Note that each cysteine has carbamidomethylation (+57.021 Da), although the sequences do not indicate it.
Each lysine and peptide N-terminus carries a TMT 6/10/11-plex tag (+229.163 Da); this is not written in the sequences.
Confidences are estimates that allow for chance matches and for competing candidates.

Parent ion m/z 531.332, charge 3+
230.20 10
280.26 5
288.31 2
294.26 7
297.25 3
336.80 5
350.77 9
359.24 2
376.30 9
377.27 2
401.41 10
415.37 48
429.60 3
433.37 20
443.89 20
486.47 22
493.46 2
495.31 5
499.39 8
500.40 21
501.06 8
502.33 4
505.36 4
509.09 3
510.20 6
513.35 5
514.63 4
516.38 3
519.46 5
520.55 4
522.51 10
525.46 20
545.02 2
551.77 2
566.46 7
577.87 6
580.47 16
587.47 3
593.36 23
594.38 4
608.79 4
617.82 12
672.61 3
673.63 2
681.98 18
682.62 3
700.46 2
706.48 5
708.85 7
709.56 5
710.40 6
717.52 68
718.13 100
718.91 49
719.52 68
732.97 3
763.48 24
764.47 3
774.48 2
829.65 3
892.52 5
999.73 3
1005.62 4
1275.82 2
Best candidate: KLEGLCGK
Estimated confidence: very high
Modified residues: only the fixed ones | Calculated monoisotopic mass: 1590.9736 Da | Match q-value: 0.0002 | Protein's organism: Homo sapiens | Measured neutral mass: 1590.974 Da | Residues whose order the peaks leave open: none
Peak labels:
mz,ion
415.37,y2-H2O or b3 2+
763.48,y5
593.36,y3
500.40,b5 2+
433.37,y2
443.89,b4 2+
525.46,parent-H2O 3+
580.47,b6 2+
376.30,y1
350.77,b2 2+
294.26,b1 2+
706.48,y4
892.52,y6
594.38,y3 iso1
1005.62,y7
297.25,y3 2+
829.65,b3
682.62,b2-H2O
587.47,b1
764.47,y5 iso1
999.73,b5
672.61,a2
377.27,y1 iso1
359.24,y1-NH3
700.46,b2

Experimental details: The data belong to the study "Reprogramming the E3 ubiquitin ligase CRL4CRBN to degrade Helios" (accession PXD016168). Sample species: Homo sapiens. Experimental condition: run type: fraction series; strain: Jurkat; material: cells; health: T-cell acute lymphoblastic leukemia cell line; time: 4 hours; tmt channels: vehicle (DMSO) x3, ALV1 1 µM, ALV2 1 µM; fraction: 22. The proteins underwent trypsin digestion. Mass spectrometer Orbitrap Fusion Lumos, fragmentation CID. The fragment scans are low resolution (about ±0.5 m/z).